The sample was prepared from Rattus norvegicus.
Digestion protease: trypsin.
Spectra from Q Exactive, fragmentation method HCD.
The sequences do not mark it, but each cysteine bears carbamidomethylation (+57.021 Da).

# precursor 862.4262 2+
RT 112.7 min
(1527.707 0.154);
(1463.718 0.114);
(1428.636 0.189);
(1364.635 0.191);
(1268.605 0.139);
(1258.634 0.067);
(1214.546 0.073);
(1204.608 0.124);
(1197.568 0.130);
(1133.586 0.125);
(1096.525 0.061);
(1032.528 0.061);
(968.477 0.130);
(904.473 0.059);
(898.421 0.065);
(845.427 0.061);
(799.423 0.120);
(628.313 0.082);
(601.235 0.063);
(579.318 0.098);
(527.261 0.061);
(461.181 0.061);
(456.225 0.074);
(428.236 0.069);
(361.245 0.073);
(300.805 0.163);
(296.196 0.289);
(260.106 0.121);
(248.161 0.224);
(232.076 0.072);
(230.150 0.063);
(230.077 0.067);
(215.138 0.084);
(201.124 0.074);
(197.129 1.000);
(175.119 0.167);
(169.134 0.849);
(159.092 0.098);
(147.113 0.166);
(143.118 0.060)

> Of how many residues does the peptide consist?
Residues: 15.

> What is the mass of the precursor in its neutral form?
Multiplying (m/z − 1.00728) by 2 gives a neutral mass of 1722.838 Da.

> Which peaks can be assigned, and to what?
b(2) at 197.129, a(2) at 169.134, b(3) at 296.196, y(2) at 248.161, y(12) at 1428.636, y(1) at 147.113, y(13) at 1527.707, y(11) at 1268.605, y(10) at 1197.568, y(8) at 968.477, y(10)-CH4SO at 1133.586, int(VC) at 260.106, y(13)-CH4SO at 1463.718, y(5) at 579.318, int(IT) at 215.138, b(6) at 628.313, b(4) at 456.225, b(11)-H2O at 1214.546, y(3) at 361.245, int(CA) at 232.076, y(2)-H2O at 230.150, int(CATQ) at 461.181, b(5) at 527.261, y(9) at 1096.525, y(8)-CH4SO at 904.473

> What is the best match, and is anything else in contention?
PVVCATQM(ox)LESMITK (confidence 0.98)

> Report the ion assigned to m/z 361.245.
m/z 361.245 represents y(3), namely the last 3 residues (ITK), charge 1+.

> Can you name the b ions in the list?
b2, b3, b4, b5 and b6.

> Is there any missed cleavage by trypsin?
No, none.